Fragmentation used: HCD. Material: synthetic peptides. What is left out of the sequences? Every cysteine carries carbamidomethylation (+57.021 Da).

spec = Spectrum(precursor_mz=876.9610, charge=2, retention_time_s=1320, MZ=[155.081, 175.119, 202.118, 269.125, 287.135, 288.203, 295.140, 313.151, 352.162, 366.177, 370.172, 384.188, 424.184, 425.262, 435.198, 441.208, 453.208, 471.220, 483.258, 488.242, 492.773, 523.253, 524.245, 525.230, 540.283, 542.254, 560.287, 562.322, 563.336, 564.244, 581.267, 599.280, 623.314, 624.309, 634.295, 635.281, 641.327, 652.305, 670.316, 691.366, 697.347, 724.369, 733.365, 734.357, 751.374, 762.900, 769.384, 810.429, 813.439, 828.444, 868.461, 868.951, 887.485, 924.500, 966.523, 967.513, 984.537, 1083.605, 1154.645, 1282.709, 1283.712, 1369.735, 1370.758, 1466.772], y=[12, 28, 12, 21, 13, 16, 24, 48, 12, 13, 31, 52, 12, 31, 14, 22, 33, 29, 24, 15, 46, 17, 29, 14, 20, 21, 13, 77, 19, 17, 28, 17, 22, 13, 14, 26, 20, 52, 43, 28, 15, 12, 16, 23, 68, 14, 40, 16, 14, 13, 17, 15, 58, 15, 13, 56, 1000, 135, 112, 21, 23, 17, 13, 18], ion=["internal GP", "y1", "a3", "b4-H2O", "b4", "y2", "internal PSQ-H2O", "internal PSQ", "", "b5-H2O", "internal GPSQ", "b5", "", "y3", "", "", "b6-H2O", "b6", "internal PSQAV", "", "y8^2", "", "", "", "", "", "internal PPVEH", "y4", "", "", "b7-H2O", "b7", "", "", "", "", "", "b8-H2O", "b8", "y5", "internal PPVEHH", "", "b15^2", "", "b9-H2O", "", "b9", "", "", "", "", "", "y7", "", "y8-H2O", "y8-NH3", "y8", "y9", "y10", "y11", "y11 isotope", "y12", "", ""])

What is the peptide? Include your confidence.
GATGPSQAVPPVEHHLR
Chance of being right: 0.99
Alternative assignments: none found

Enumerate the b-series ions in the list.
b4, b5, b6, b7, b8, b9 and b15.

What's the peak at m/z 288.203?
That peak, m/z 288.203, is y2: the last 2 residues (LR), charge 1+.

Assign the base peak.
At m/z 984.537 the ion is y8, which denotes the last 8 residues (PPVEHHLR), charge 1+.

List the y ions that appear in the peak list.
y1, y2, y3, y4, y5, y7, y8, y9, y10, y11 and y12.